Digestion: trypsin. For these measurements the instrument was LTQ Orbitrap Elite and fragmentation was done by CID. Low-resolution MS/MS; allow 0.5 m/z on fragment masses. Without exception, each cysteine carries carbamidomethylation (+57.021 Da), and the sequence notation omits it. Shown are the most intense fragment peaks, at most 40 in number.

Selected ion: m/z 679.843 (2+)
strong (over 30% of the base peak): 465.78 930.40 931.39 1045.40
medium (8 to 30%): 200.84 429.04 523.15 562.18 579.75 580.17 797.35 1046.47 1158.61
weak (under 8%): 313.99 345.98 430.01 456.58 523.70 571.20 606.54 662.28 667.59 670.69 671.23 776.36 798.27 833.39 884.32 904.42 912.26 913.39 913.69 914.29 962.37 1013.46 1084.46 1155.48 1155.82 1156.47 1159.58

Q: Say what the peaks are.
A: y4 = 345.98; y6 = 562.18; y8 = 776.36; y9 = 833.39; y10 = 930.40; y10²⁺ = 465.78; y11 = 1045.40; y11²⁺ = 523.15; y12 = 1158.61; y12²⁺ = 579.75; b2 = 200.84; b3 = 313.99; b4 = 429.04; b8 = 797.35; b9 = 884.32; b10 = 1013.46; b11 = 1084.46; b12 = 1155.48; precursor-H2O²⁺ = 670.69; b4+i = 430.01; b8+i = 798.27; y10+i = 931.39; y11+i = 1046.47; y12+i = 1159.58

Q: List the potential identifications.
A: AEIDPGTLSEAAGK
Certainty: 99%
Runners-up: -

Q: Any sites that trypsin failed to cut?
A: None were missed.

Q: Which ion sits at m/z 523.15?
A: m/z 523.15 represents y11²⁺, namely the last 11 residues (DPGTLSEAAGK), charge 2+.

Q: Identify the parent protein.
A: IclR family transcriptional regulator (A4U53_00310, A0A179BVF9, Rhizobium leguminosarum), residues 198 to 211 (other genes whose proteins hold it: 16).